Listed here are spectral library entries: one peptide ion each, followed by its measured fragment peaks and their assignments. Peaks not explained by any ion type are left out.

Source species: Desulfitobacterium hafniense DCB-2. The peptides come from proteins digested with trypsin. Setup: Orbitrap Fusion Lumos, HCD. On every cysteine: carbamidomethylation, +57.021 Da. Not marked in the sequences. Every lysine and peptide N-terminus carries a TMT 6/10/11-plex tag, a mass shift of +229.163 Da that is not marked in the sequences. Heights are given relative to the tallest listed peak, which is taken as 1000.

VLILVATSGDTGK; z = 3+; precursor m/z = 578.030
143.119;13 <int. VA-CO>
145.061;28 <int. SG>
145.098;18 <int. AT-CO>
155.082;24 <int. AT-H2O>
161.093;37 <int. TS-CO>
171.077;75 <int. TS-H2O>
171.114;13 <int. VA>
173.093;25 <int. AT>
189.088;42 <int. TS>
217.083;25 <int. DT>
230.171;194 <tag ion>
260.089;42 <int. SGD>
274.105;19 <int. GDT>
301.245;47 <a1>
316.186;35 <y4-H2O++>
329.240;141 <b1>
344.697;19 <y5-H2O++>
361.137;35 <int. TSGD>
376.278;124 <y1>
414.330;24 <a2>
433.300;422 <y2>
442.325;309 <b2>
516.338;30 <y3-H2O>
527.415;46 <a3>
534.348;345 <y3>
555.410;714 <b3>
631.365;38 <y4-H2O>
640.500;30 <a4>
649.376;144 <y4>
668.495;1000 <b4>
688.387;64 <y5-H2O>
706.397;246 <y5>
739.568;18 <a5>
767.563;328 <b5>
775.419;55 <y6-H2O>
793.429;158 <y6>
838.601;109 <b6>
876.466;29 <y7-H2O>
894.478;68 <y7>
921.639;19 <b7-H2O>
939.648;13 <b7>
947.505;31 <y8-H2O>
965.515;24 <y8>
966.517;28 <y8 isotope>
ID confidence: 0.99

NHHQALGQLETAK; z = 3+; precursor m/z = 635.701
101.072;77 <immonium Q>
110.072;342 <immonium H>
172.109;25 <int. QA-CO>
186.088;57 <int. GQ>
200.104;41 <int. QA>
230.172;238 <tag ion>
243.135;32 <int. LE>
266.126;74 <int. HQ>
299.173;55 <int. LGQ>
309.671;270 <b3++>
313.189;35 <int. QAL>
316.220;31 <a1>
337.164;34 <int. HQA>
344.216;189 <b1>
364.696;48 <b4-H2O++>
365.188;57 <b4-NH3++>
373.701;1000 <b4++>
376.279;323 <y1>
400.215;45 <b5-H2O++>
400.707;76 <b5-NH3++>
409.220;762 <b5++>
447.316;325 <y2>
453.281;208 <a2>
457.249;25 <b6-NH3++>
464.250;33 <b2-NH3>
465.762;136 <b6++>
481.276;742 <b2>
494.273;154 <b7++>
548.365;500 <y3>
549.791;37 <b8-NH3++>
558.303;144 <b8++>
590.340;142 <a3>
618.336;359 <b3>
659.398;100 <y4-H2O>
677.408;473 <y4>
746.395;164 <b4>
790.493;271 <y5>
817.433;93 <b5>
901.527;47 <y6-NH3>
918.552;46 <y6>
930.518;47 <b6>
958.550;67 <y7-NH3>
975.574;250 <y7>
987.539;63 <b7>
1088.658;65 <y8>
1115.598;28 <b8>
1159.696;64 <y9>
ID confidence: 0.99

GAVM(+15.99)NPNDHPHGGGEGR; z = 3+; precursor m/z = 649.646
110.072;440 <immonium H>
158.093;63 <y1-NH3>
175.120;145 <y1>
207.125;119 <int. HP-CO>
215.115;64 <y2-NH3>
230.171;74 <tag ion>
232.142;246 <y2>
235.120;238 <int. HP>
287.193;50 <b1>
327.132;138 <int. PND>
335.159;156 <y7++>
358.232;126 <b2>
383.685;110 <y8++>
429.306;234 <a3>
457.301;296 <b3>
475.230;104 <y5>
532.250;499 <y6>
540.337;212 <b4-CH4SO>
604.337;98 <b4>
652.287;69 <y7-NH3>
654.382;351 <b5-CH4SO>
669.310;308 <y7>
718.379;121 <b5>
766.363;1000 <y8>
903.422;176 <y9>
980.507;166 <b8-CH4SO>
1117.572;63 <b9-CH4SO>
ID confidence: 0.99